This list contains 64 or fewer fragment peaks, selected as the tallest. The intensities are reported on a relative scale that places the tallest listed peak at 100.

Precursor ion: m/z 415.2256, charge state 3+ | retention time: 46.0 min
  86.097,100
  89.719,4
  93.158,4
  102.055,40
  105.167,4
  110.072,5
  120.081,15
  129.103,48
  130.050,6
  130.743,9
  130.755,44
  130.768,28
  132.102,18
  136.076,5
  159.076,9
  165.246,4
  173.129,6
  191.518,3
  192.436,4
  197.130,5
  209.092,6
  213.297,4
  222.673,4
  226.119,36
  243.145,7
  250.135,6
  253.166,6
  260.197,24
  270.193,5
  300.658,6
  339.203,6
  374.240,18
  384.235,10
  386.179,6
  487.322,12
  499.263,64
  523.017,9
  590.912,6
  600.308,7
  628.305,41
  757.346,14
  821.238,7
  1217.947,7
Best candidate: IRNDEELNKL, 99%
PTMs: none
Formula: C52H90N16O19
Calculated mass: 1242.6568 Da
Precursor error: -1.5 ppm
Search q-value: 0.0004
Neutral mass: 1242.655 Da
Order taken from the database: I1-R2
Fragment assignments:
  86.097,100 "imm(L/I)"
  89.719,4 "unassigned"
  93.158,4 "unassigned"
  102.055,40 "imm(E)"
  105.167,4 "unassigned"
  110.072,5 "unassigned"
  120.081,15 "unassigned"
  129.103,48 "unassigned"
  130.050,6 "unassigned"
  130.743,9 "unassigned"
  130.755,44 "unassigned"
  130.768,28 "unassigned"
  132.102,18 "y1"
  136.076,5 "unassigned"
  159.076,9 "unassigned"
  165.246,4 "unassigned"
  173.129,6 "unassigned"
  191.518,3 "unassigned"
  192.436,4 "unassigned"
  197.130,5 "unassigned"
  209.092,6 "unassigned"
  213.297,4 "unassigned"
  222.673,4 "unassigned"
  226.119,36 "unassigned"
  243.145,7 "int(NK)"
  250.135,6 "b4++"
  253.166,6 "b2-NH3"
  260.197,24 "y2"
  270.193,5 "b2"
  300.658,6 "unassigned"
  339.203,6 "unassigned"
  374.240,18 "y3"
  384.235,10 "b3"
  386.179,6 "int(RND)"
  487.322,12 "y4"
  499.263,64 "b4"
  523.017,9 "unassigned"
  590.912,6 "unassigned"
  600.308,7 "a5"
  628.305,41 "b5"
  757.346,14 "b6"
  821.238,7 "unassigned"
  1217.947,7 "unassigned"

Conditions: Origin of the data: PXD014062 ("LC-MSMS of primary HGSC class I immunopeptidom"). The sample originates from Homo sapiens. Conditions of this sample: material: ovarian tumor tissue; clinical group: high-grade serous ovarian carcinoma; extract: MHC class I immunoprecipitated peptides (W6/32). Note that the peptides were measured with no protease digestion. Spectra were acquired on Q Exactive HF.